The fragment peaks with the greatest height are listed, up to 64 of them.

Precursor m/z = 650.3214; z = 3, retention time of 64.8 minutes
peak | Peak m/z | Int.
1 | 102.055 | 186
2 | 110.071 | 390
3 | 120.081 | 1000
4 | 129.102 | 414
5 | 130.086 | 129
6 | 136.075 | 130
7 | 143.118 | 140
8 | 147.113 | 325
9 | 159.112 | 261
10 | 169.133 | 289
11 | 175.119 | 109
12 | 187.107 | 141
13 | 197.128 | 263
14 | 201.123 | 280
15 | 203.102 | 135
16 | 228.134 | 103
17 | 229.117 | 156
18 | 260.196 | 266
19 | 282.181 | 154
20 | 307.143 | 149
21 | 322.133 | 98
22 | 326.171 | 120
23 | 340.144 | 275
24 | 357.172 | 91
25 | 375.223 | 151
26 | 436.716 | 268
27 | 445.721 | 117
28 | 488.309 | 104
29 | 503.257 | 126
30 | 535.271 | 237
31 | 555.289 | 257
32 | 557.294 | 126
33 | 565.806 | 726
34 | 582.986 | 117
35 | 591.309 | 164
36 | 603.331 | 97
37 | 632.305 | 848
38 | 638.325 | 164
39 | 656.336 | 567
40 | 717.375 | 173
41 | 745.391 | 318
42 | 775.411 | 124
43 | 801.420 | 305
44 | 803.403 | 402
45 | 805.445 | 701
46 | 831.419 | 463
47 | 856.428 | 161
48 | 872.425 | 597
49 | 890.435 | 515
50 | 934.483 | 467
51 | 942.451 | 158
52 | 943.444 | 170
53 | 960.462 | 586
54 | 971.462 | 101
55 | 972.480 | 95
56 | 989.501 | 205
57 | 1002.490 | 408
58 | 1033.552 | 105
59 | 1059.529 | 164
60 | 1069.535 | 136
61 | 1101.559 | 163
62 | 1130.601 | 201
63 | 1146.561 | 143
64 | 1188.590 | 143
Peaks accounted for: {"immonium E": 102.055, "immonium F": 120.081, "y(1)-H2O": 129.102, "y(1)-NH3": 130.086, "y(1)": 147.113, "int SV-CO": 159.112, "int SV": 187.107, "int VE-CO": 201.123, "int VE": 229.117, "y(2)": 260.196, "y(3)": 375.223, "b(8)-H2O++": 436.716, "b(8)++": 445.721, "y(4)": 488.309, "b(5)": 555.289, "y(5)": 603.331, "b(6)-H2O": 638.325, "b(6)": 656.336, "y(6)": 717.375, "a(7)": 775.411, "b(7)": 803.403, "y(7)": 831.419, "b(8)-H2O": 872.425, "b(8)": 890.435, "y(8)-H2O": 942.451, "y(8)-NH3": 943.444, "y(8)": 960.462, "b(9)-NH3": 972.480, "b(9)": 989.501, "y(9)": 1059.529, "y(10)": 1146.561}
Match: RPSVDTFSVENNDLDIK
Confidence: confident
Runners-up: none in contention
Chemical formula: C83H133N23O31; Monoisotopic mass: 1947.9538 Da; Mass error: -5.9 ppm; Backbone bonds with an ion: 12 of 16; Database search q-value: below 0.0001; Protein: Phenylalanine--tRNA ligase beta subunit (pheT, A0A6N2S8Z9); Location: 201-217; Taxon: Bacteroides intestinalis

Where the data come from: Protein cleavage by trypsin. The mass spectrometer used was Orbitrap Exploris 480, with HCD as the fragmentation method.